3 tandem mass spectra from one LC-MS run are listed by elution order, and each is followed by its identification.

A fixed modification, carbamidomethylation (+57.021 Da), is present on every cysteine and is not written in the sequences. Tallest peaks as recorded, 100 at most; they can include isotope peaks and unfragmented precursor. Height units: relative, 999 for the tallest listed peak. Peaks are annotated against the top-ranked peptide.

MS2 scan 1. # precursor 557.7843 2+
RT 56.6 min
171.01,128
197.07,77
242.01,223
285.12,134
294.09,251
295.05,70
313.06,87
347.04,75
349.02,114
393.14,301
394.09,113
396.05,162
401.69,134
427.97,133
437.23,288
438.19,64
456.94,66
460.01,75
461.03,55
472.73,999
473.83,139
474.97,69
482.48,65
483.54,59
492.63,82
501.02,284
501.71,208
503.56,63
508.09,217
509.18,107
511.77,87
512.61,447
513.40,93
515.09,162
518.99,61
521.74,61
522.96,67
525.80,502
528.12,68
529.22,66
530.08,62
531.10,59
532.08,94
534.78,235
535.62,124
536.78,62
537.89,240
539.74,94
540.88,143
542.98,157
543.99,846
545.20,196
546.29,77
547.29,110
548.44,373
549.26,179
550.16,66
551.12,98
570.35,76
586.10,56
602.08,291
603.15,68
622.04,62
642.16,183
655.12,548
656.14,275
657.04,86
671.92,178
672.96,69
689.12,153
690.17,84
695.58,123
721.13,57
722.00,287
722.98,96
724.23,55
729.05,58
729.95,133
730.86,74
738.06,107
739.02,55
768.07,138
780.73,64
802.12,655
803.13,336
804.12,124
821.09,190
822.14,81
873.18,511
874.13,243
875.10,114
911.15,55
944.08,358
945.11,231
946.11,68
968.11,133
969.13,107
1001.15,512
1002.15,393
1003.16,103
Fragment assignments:
171.01 b2
242.01 b3
294.09 y2
313.06 b4
393.14 y3
394.09 y3 isotope
401.69 y6^2+
437.23 y7^2+
460.01 b5
472.73 y8^2+
501.02 y9^2+
508.09 y4
548.44 precursor-18^2+
655.12 y5
656.14 y5 isotope
722.00 b7
722.98 b7 isotope
802.12 y6
803.13 y6 isotope
821.09 b8
822.14 b8 isotope
873.18 y7
874.13 y7 isotope
944.08 y8
945.11 y8 isotope
968.11 b9
1001.15 y9
1002.15 y9 isotope
Proposed peptide: IGAAM(ox)FDVFK, 0.99
Residues the ladder does not order: none

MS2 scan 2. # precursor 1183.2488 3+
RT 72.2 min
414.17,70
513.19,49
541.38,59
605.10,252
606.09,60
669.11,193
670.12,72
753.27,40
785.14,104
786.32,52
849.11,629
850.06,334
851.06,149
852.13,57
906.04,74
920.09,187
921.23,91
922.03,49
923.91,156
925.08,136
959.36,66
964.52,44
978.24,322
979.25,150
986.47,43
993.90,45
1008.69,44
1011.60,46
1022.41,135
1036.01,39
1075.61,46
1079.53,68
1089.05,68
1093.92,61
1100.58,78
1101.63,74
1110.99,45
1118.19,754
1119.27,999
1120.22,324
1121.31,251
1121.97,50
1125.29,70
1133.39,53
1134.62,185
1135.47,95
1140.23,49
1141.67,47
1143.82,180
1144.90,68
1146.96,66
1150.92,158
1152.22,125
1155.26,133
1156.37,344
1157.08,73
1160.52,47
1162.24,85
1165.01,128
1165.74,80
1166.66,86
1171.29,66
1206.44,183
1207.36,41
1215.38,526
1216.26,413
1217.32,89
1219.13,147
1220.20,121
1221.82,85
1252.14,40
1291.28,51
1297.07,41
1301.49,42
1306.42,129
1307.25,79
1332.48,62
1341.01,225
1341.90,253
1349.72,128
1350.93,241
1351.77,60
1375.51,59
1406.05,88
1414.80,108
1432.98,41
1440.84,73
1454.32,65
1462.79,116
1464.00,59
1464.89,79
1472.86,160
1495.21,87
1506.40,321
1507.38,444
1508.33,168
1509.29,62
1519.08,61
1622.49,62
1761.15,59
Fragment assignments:
605.10 y5
606.09 y5 isotope
669.11 b7
670.12 b7 isotope
849.11 y7
850.06 y7 isotope
920.09 y8 or y17^2+
978.24 b10
979.25 b10 isotope
1118.19 y10
1156.37 b23-17^2+ or b23-18^2+
1165.01 b23^2+
1206.44 b24-18^2+
1215.38 b24^2+
1219.13 y11
1220.20 y11 isotope
1306.42 b13
1307.25 b13 isotope
1341.01 b27-18^2+
1349.72 b27^2+
1506.40 y14
Proposed peptide: (ac)-SAAAAVRPLVTVQTVDSDM(ox)ATDATPTAPFPDVM(ox)K, 0.90
Residues the ladder does not order: S1-R7, P8-V10, T11-Q13, T14-A20, T21-A23, P25-A27, P28-F29, P30-K34

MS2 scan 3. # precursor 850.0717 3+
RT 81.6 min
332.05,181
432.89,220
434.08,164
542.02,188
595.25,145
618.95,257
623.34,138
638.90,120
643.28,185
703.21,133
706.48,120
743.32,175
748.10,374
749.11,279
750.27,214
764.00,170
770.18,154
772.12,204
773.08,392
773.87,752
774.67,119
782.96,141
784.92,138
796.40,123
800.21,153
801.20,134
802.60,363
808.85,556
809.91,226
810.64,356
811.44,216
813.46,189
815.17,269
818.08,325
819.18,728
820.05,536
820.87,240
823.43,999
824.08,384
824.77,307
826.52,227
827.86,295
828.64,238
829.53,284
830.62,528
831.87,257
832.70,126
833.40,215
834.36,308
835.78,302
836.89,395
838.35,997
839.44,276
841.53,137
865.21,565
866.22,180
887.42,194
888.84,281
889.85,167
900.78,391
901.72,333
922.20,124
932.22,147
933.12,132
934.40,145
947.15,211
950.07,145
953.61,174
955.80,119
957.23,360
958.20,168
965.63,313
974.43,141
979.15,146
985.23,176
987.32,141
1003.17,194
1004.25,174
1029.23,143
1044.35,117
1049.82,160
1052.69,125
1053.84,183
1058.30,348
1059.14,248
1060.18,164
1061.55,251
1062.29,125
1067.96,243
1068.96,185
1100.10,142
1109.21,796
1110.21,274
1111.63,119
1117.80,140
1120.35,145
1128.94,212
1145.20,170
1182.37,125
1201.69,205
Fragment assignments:
332.05 y3
643.28 b6
748.10 y6
808.85 b16^2+
819.18 y7
865.21 b17^2+
888.84 y17^2+
900.78 b18^2+
953.61 y18^2+
965.63 b19^2+
974.43 b9
1058.30 b20^2+
1061.55 y20^2+
1109.21 b21^2+
1201.69 b23^2+
Proposed peptide: AIELDTESDGSEVQAALAEWTGQK, 0.99
Residues the ladder does not order: A1-L4, D5-T6, S8-D9, G10-A16, G22-Q23

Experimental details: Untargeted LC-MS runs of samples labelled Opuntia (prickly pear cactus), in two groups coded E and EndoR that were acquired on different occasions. Protein cleavage by trypsin. The technique used to fragment the peptides was CID. Fragments were measured at unit resolution, so match them within 0.5 m/z.